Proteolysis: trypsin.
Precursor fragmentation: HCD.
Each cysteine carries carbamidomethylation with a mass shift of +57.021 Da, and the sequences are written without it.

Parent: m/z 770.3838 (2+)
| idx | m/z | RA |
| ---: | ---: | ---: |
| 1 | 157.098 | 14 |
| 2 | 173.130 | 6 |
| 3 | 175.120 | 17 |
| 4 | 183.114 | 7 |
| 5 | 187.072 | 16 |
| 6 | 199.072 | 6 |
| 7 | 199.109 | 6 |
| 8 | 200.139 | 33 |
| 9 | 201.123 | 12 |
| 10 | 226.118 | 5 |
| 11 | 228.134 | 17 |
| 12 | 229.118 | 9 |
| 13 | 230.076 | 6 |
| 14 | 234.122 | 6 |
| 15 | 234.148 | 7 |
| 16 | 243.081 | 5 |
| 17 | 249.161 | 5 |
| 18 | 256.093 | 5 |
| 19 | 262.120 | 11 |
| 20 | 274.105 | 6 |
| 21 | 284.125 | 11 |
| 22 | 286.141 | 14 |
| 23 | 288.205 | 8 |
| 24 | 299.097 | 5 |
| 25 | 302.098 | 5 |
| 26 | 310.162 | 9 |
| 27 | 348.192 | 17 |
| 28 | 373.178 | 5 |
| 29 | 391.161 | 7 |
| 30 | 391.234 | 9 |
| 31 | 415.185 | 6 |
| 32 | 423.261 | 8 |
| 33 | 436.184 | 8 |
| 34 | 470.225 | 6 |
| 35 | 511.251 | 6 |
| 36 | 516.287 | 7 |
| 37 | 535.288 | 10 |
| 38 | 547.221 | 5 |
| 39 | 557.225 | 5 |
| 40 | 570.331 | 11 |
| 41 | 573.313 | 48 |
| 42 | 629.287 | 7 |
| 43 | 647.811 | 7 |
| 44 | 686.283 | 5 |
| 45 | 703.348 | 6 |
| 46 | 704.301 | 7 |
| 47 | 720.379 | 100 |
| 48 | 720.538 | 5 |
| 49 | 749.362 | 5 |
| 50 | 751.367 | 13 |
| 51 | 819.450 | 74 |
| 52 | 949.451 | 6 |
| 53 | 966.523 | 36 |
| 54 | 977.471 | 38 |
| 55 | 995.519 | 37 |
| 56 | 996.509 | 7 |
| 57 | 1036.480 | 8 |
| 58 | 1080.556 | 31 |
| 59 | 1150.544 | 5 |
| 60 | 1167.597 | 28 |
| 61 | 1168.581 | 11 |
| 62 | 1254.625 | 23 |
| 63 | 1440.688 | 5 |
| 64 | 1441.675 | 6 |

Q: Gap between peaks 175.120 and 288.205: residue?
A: For a gap of 113.085, the match is leucine or isoleucine (L/I), with residue mass 113.084.

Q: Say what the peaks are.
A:
175.120 y1
288.205 y2
516.287 y4
573.313 y5
720.379 y6
819.450 y7
966.523 y8
1080.556 y9
1167.597 y10
1254.625 y11
1440.688 y13
157.098 b2
286.141 b3
373.178 b4
703.348 y6-NH3
557.225 b6-NH3
704.301 b7-NH3
949.451 b9-H2O
187.072 int GE
200.139 int NI-CO
228.134 int NI
256.093 int GES-H2O
262.120 int NF
274.105 int GES
436.184 int SSNF

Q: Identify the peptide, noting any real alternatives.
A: VGESSNFVFGNNIR, 0.99

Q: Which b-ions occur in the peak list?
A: b2, b3 and b4.